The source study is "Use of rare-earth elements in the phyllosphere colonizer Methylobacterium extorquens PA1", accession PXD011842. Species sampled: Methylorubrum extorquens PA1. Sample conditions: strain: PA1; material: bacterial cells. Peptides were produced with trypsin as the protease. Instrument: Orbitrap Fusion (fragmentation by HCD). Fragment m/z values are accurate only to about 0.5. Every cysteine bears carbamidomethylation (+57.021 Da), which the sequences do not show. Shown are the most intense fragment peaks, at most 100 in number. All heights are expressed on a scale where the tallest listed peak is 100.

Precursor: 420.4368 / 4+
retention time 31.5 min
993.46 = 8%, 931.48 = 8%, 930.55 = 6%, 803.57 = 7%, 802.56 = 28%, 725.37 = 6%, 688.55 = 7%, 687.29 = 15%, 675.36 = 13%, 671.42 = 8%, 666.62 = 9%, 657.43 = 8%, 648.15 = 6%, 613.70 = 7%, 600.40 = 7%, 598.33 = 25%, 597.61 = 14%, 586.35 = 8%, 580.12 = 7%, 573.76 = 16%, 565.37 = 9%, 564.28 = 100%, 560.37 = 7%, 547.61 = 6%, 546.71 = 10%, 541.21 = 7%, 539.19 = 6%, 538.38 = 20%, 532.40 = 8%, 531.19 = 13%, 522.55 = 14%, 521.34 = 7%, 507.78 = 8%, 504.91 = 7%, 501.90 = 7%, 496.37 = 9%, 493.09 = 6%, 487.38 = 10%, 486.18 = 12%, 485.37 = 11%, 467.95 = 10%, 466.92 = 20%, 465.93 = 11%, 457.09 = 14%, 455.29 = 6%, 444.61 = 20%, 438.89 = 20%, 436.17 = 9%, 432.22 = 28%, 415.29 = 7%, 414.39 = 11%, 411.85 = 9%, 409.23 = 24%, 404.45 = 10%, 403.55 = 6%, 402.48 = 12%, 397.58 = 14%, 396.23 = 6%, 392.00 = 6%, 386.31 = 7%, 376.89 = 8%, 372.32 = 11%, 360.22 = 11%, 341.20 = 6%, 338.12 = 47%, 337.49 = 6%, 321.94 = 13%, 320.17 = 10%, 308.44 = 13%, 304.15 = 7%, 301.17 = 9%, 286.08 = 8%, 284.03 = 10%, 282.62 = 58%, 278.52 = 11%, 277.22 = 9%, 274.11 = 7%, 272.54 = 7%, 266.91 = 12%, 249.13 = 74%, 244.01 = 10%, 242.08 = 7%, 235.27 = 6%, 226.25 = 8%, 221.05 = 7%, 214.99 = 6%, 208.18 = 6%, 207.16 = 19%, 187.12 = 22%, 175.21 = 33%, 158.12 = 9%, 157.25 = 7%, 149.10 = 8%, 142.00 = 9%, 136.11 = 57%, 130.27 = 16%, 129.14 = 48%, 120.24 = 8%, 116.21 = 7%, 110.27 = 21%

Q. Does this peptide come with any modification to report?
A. No, none to report.

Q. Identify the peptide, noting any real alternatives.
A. LAYHSDAMDHESFR [0.99]

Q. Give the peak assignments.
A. 110.27 H immonium, 120.24 F immonium, 136.11 Y immonium, 158.12 y1-NH3, 175.21 y1, 320.17 a3, 338.12 y5 2+, 409.23 y3, 485.37 b4, 521.34 y4-NH3, 538.38 y4, 539.19 y4 isotope, 657.43 y5-H2O or y11-H2O 2+, 666.62 y11 2+, 675.36 y5, 687.29 b6

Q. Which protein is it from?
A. Phosphopantetheine-binding protein (KEC54_21205, A0AAX3WDH5), residues 146 to 159 (shared; other genes: 2).

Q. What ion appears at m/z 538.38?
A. At m/z 538.38: y4, corresponding to the last 4 residues (ESFR), charge 1+.

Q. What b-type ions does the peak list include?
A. b4 and b6.